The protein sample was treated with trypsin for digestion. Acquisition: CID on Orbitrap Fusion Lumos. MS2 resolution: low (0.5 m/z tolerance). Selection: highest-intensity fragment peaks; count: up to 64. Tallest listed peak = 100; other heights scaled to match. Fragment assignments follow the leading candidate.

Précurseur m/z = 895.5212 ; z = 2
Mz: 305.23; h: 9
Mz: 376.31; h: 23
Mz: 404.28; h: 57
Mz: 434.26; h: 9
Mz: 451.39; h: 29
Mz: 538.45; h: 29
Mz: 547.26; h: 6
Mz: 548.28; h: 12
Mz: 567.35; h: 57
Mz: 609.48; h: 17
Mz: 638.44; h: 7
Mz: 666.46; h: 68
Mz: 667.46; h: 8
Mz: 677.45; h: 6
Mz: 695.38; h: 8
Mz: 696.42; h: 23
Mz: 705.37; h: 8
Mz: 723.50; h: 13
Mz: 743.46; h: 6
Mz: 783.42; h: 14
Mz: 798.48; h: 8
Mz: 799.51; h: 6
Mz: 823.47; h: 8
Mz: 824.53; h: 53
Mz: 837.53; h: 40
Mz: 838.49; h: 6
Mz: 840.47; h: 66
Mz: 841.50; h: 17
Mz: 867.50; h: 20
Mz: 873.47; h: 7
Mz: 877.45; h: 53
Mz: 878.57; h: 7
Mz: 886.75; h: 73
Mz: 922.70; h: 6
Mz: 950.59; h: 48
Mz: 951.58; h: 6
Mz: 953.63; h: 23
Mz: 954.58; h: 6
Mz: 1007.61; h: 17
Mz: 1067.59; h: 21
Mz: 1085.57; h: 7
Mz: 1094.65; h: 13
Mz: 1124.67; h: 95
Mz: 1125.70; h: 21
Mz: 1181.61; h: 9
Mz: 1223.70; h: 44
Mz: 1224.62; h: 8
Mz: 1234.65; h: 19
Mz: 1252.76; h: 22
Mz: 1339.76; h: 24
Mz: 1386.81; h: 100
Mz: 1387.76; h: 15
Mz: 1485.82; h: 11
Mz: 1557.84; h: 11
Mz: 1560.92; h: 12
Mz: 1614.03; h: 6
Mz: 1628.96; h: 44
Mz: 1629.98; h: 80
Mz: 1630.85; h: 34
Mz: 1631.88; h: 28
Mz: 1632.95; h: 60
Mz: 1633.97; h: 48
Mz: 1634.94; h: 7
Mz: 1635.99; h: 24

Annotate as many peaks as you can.
376.31 = a1+, 404.28 = b1+, 434.26 = y1-NH3+, 451.39 = y1+, 538.45 = y2+, 567.35 = b2+, 609.48 = y3+, 638.44 = a3+, 666.46 = b3+, 667.46 = b3+ 13C, 695.38 = a4+, 696.42 = y4+, 705.37 = b4-H2O+, 723.50 = b4+, 783.42 = y5+, 823.47 = y6-NH3+, 837.53 = b5+, 838.49 = b5+ 13C, 840.47 = y6+, 841.50 = y6+ 13C, 886.75 = p-H2O++, 922.70 = a6+, 950.59 = b6+, 951.58 = b6+ 13C, 953.63 = y7+, 954.58 = y7+ 13C, 1007.61 = b7+, 1067.59 = y8+, 1094.65 = b8+, 1124.67 = y9+, 1125.70 = y9+ 13C, 1181.61 = b9+, 1223.70 = y10+, 1224.62 = y10+ 13C, 1234.65 = b10-H2O+, 1252.76 = b10+, 1339.76 = b11+, 1386.81 = y11+, 1387.76 = y11+ 13C

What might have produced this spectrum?
- [TMTpro]-VYVGNLGSSASK[TMTpro] (99%)